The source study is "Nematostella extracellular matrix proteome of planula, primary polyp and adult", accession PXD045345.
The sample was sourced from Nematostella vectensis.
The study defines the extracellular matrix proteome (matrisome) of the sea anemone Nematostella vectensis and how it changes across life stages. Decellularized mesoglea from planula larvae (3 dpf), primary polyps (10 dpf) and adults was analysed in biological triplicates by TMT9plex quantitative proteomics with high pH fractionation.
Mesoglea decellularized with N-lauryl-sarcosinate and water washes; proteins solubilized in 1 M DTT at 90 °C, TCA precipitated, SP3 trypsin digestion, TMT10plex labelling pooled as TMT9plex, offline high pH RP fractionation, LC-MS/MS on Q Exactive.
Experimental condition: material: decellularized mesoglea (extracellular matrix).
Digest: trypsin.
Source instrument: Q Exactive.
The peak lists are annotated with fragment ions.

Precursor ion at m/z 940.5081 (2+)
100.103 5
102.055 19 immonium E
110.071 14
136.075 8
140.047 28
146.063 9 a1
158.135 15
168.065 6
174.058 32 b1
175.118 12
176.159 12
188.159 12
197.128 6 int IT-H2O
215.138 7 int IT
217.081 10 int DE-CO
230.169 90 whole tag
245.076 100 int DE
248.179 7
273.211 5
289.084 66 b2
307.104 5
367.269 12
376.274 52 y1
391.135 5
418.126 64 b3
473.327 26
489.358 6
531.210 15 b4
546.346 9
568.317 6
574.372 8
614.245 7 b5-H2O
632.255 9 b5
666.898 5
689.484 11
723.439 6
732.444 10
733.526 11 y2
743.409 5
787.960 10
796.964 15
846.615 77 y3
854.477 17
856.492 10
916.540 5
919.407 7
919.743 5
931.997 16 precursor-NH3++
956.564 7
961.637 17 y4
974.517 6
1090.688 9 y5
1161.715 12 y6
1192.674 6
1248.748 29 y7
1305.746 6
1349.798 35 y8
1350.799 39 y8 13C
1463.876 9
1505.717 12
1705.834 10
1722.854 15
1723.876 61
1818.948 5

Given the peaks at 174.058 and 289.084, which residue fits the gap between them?
The gap amounts to 115.026; the matching residue is aspartate (D) at residue mass 115.027.

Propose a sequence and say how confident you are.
{"[+42.0106]-MDEITSAEDLK[+229.1629]K[+229.1629]": "high, 99%"}

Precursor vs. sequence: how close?
The calculated value is m/z 940.5080, and the resulting error is +0.1 ppm.

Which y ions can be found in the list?
y1, y2, y3, y4, y5, y6, y7 and y8.